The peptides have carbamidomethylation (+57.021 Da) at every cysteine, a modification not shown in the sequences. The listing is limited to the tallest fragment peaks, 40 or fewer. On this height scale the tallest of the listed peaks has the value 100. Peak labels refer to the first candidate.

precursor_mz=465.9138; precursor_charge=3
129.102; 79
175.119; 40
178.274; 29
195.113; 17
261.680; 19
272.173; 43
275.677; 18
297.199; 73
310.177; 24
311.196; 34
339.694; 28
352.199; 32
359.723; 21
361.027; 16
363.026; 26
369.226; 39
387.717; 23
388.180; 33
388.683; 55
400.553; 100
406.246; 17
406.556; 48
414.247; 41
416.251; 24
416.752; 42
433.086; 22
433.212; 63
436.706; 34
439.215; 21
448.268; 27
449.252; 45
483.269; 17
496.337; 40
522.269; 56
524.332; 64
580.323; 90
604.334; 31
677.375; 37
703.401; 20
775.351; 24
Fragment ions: {"y1 +R": 175.12, "y4 +PAA": 414.25, "y7 +PPS[+79.9663]": 775.35, "y7^2": 388.18, "y8^2 +P": 436.71, "b5": 524.33, "b6^2 +P": 311.20, "b7^2 +P": 359.72, "y5-98": 483.27, "y6-98": 580.32, "y7-98": 677.38, "y8-98^2": 387.72, "a5": 496.34}
Interpretation: RKPAAPPPS[+79.9663]PAAR, confident
Modifications: phosphorylation on S9; Backbone bonds with an ion: 5 of 12; Measured neutral mass: 1394.720 Da; Residues whose order the peaks leave open: R1-A5, P8-S9, P10-A12

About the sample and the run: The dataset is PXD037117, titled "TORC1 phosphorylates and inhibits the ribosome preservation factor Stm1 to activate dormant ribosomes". Species in the dataset: Saccharomyces cerevisiae and Homo sapiens. Recorded for this sample: extract: phosphopeptides (Fe(III)-IMAC enrichment). Which instrument? Orbitrap Fusion Lumos.